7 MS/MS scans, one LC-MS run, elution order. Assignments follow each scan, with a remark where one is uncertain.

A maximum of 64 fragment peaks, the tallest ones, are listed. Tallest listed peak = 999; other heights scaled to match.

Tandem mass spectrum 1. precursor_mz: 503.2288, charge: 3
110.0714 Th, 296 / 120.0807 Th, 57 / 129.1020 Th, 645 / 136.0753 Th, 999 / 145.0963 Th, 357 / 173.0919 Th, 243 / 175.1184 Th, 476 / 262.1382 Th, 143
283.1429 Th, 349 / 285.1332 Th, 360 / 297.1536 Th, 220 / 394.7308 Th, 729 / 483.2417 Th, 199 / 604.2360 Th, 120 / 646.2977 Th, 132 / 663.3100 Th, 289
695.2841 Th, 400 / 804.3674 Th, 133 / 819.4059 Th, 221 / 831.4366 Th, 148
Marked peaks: y1 +R = 175.1184 | y4 +GHN = 483.2417 | y5 +Y = 646.2977 | y7 +SA = 804.3674 | b5 = 604.2360 | Imm-H = 110.0714 | Imm-Y = 136.0753
Leading candidate: HSDTYVSAYGHNR via the M+1 peak, high
Theoretical neutral mass: 1505.6648 Da
Matched intensity: 36%

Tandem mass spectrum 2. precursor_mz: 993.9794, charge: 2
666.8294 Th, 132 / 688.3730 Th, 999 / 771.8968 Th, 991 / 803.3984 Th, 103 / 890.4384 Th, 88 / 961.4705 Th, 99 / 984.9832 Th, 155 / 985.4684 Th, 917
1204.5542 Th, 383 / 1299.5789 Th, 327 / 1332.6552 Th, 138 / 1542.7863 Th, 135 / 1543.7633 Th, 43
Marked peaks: y6 = 688.3730 | y7 +N[+0.9840] = 803.3984 | y8 +S = 890.4384 | y9 +A = 961.4705 | y11 +NE = 1204.5542 | y12 +K = 1332.6552 | y12(2+) = 666.8294 | y14 +PI = 1542.7863 | y14(2+) = 771.8968 | b12 = 1299.5789 | p-NH3(2+) = 985.4684
Leading candidate: NTNDPIKNEASN[+0.9840]GLQNTR, high
Theoretical neutral mass: 1985.9403 Da
Matched intensity: 96%

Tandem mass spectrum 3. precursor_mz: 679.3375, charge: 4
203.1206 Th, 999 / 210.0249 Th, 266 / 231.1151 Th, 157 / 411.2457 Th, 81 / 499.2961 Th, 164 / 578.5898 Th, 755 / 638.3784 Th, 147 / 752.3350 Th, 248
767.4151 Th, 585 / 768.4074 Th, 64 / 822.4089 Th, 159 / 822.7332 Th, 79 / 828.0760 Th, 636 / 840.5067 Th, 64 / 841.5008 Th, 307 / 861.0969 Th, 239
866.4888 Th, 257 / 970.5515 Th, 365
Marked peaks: y3 +VHR = 411.2457 | y5 +NL = 638.3784 | y6 +E = 767.4151 | y7 +V = 866.4888 | y21(3+) = 828.0760 | y22(3+) +V = 861.0969 | b2 +MV = 231.1151 | b15(3+) = 578.5898 | a2 = 203.1206
Leading candidate: MVEDLTHRQEGAHNDLVENLVHR via the M+2 peak, high
Theoretical neutral mass: 2711.3198 Da
Matched intensity: 69%

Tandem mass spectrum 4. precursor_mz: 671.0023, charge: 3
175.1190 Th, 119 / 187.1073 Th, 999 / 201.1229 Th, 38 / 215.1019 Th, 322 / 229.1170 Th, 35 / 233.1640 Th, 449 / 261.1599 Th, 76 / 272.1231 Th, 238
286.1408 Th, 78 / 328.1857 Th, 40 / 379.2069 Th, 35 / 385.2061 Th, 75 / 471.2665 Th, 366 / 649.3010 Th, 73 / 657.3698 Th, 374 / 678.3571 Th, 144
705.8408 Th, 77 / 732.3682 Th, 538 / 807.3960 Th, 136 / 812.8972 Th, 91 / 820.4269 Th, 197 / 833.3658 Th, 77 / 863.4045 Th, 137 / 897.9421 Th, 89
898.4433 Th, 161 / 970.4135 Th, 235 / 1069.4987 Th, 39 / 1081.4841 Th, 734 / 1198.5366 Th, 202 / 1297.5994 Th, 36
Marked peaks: y1 +R = 175.1190 | y7 = 833.3658 | y8 +H = 970.4135 | y9 +V = 1069.4987 | y10 +E = 1198.5366 | y11 +V = 1297.5994 | y11(2+) = 649.3010 | y12(2+) +L = 705.8408 | y14(2+) +DV = 812.8972 | y16(2+) +GL = 897.9421 | b2 +DV = 215.1019 | b3 +G = 272.1231 | b4 +L = 385.2061 | b14(2+) = 732.3682 | a2 = 187.1073 | int(LD-CO) = 201.1229 | int(LD) = 229.1170 | int(GLD) = 286.1408 | int(LDV) = 328.1857 | y16(2+)+i = 898.4433
Leading candidate: DVGLDVLVEVHDGDELER via the M+2 peak, very high
Theoretical neutral mass: 2007.9749 Da
Matched intensity: 57%

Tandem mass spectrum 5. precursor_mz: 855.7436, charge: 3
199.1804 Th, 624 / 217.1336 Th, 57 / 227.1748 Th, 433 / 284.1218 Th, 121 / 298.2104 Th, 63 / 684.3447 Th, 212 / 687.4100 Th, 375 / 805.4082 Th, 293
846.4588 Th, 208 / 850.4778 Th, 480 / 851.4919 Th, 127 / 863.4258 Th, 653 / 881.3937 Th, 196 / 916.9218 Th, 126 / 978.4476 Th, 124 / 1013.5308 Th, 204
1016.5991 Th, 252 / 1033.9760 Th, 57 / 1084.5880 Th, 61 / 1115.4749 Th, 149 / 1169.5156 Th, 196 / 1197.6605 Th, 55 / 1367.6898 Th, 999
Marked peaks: y7 = 863.4258 | y8 +D = 978.4476 | y15(2+) = 881.3937 | y16(2+) +A = 916.9218 | y18(2+) +SF = 1033.9760 | y21(2+) +AAE = 1169.5156 | b2 +LI = 227.1748 | b3 +A = 298.2104 | a2 = 199.1804
Leading candidate: LIAAESFAGMDVMIHDPSEFEVR via the M+1 peak, high
Theoretical neutral mass: 2563.2087 Da
Matched intensity: 41%

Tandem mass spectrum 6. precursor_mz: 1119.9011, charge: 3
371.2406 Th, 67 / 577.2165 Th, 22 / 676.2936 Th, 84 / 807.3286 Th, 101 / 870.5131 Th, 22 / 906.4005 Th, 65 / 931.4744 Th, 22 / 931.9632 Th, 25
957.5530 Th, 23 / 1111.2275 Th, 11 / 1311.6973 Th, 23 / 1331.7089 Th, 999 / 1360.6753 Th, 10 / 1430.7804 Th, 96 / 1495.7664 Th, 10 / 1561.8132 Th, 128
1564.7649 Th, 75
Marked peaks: y12 = 1360.6753 | y14 +GF = 1564.7649 | y17(2+) +PSI = 931.4744 | b14 = 1495.7664
Leading candidate: DKNLDLIVANDVANPSIGFNSEENALTVIDR via the M+1 peak, low

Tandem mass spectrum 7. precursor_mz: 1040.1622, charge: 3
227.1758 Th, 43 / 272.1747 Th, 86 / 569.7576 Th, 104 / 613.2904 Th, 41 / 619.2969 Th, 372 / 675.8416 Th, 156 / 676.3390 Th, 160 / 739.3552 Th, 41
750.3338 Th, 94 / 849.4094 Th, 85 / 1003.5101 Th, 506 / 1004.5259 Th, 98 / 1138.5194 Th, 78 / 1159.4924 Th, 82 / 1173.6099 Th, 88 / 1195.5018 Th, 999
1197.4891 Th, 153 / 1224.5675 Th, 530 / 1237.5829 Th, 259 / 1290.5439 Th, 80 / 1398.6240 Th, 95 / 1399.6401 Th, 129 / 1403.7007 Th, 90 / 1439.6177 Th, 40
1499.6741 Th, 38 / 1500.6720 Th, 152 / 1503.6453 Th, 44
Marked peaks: y6 = 739.3552 | y10 = 1195.5018 | y12 +ML = 1439.6177 | b10 = 1138.5194 | b10(2+) = 569.7576 | b11 +V = 1237.5829 | b11(2+) = 619.2969 | b12(2+) +I = 675.8416 | int(IL) = 227.1758 | b12(2+)+i = 676.3390
Leading candidate: HALETTPC[+57.0215]DLVILDVMLPDEDGFSLC[+57.0215]R via the M+2 peak, low

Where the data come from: The sample is from Pseudomonas putida KT2440. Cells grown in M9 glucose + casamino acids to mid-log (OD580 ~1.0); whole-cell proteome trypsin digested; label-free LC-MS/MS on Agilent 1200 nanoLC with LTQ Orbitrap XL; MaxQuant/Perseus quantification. Cleavage enzyme: trypsin. Data acquired on LTQ Orbitrap XL.